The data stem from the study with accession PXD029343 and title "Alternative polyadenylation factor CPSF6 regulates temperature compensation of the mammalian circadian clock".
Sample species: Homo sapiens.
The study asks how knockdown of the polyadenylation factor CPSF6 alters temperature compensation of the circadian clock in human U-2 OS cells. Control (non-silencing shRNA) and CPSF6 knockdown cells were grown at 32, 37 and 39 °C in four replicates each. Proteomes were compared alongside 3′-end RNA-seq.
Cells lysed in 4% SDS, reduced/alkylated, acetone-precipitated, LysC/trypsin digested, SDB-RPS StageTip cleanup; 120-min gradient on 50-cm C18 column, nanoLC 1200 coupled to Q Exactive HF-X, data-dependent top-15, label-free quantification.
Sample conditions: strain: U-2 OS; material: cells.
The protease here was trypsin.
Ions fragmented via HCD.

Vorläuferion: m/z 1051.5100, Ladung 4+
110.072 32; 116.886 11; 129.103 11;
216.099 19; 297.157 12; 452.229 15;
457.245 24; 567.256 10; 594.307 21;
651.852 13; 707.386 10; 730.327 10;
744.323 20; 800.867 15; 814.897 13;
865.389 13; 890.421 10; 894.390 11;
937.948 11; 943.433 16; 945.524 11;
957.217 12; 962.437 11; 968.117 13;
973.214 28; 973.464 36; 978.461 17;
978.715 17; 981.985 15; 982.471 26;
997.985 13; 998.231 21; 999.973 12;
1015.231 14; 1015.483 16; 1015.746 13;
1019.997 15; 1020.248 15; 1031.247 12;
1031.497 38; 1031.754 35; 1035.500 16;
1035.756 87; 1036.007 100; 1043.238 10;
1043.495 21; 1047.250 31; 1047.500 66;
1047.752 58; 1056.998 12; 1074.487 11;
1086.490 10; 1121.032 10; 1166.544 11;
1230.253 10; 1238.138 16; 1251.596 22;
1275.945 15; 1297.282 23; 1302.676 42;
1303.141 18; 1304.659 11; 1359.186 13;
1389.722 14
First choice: NTVHDQEHIM(ox)EHLEGVINKPEAEM(ox)SPQELQLHYFK
Estimated probability: 90%
Alternatives: none in contention
PTMs: oxidation on M10 and oxidation on M24
Molecular formula: C183H280N50O60S2
Theoretical neutral mass: 4201.9837 Da
Explained intensity: 41%
Bond coverage: 16 of 34
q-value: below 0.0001
Taxon: Homo sapiens
Precursor neutral mass: 4202.011 Da
Stretches of unproven order: N1-T2, V3-H4, Q6-I9, M10-H12, G15-V16, P20-M24, P26-Q30, Y33-K35
What each peak is: precursor-NH3++++ iso1 at 1047.500; precursor-NH3++++ iso2 at 1047.752; y10+ at 1302.676; y16-NH3++ at 973.464; immonium H at 110.072; precursor-NH3++++ at 1047.250; y3+ at 457.245; y4+ at 594.307; b12++ at 744.323; b2+ at 216.099; b16++ at 943.433; y16++ at 981.985; b4+ at 452.229; b13++ at 800.867; y11+ at 1389.722; b14++ at 865.389; y10++ at 651.852; b18++ at 1056.998; b3-H2O+ at 297.157; b17++ at 999.973; y1-H2O+ at 129.103; b9+ at 1074.487; b5+ at 567.256; b19++ at 1121.032; y5+ at 707.386